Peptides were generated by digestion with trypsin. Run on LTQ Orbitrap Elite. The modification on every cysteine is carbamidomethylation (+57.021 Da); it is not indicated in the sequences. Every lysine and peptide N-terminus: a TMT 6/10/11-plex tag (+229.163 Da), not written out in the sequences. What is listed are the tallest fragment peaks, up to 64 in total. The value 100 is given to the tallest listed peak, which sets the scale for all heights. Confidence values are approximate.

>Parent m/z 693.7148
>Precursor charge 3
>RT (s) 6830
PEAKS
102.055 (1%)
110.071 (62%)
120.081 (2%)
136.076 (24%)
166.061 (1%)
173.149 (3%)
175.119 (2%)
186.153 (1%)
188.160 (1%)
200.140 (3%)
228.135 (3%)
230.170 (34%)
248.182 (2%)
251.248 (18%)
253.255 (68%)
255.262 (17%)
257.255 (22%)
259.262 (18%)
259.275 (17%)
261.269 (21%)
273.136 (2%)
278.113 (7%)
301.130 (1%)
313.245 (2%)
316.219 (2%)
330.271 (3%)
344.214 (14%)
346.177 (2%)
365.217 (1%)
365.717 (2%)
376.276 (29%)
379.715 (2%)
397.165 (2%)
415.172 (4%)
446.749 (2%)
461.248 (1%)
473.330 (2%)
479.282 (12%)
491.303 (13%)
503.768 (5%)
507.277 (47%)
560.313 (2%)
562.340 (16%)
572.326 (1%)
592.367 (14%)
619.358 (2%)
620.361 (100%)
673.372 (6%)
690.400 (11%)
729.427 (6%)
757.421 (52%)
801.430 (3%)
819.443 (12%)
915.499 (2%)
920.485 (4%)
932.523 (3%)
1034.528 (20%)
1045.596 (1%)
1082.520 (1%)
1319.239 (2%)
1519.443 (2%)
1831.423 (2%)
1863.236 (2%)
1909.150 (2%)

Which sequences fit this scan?
NYLHYNLIEQADK
Probability: 0.99
Competing matches: n/a

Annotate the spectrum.
y1 = 376.276 | y2 = 491.303 | y3 = 562.340 | y4 = 690.400 | y5 = 819.443 | y6 = 932.523 | b1 = 344.214 | b2 = 507.277 | b3 = 620.361 | b4 = 757.421 | b5 = 920.485 | b6 = 1034.528 | y4-17 = 673.372 | y5-18 = 801.430 | y6-17 = 915.499 | a1 = 316.219 | a2 = 479.282 | a3 = 592.367 | a4 = 729.427 | internal NL-28 = 200.140 | internal NL = 228.135 | internal HY-28 = 273.136 | internal YN = 278.113 | internal HY = 301.130 | internal HYN = 415.172 | Imm-E = 102.055 | Imm-H = 110.071 | Imm-Y = 136.076 | whole tag = 230.170

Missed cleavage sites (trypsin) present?
No missed sites.

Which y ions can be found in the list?
y1, y2, y3, y4, y5 and y6.